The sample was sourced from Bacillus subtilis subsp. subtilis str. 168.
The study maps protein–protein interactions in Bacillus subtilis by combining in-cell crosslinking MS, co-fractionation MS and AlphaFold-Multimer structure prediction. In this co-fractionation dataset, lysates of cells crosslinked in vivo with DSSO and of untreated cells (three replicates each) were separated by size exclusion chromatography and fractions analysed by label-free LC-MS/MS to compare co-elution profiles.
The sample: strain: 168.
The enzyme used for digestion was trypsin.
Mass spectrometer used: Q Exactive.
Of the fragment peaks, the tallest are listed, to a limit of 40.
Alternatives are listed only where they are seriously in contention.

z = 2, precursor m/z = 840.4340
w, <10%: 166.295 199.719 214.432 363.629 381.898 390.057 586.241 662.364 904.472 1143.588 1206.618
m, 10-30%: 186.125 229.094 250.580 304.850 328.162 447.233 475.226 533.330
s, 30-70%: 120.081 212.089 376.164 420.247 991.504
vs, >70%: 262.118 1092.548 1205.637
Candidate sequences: unassigned
Neutral mass: 1678.853 Da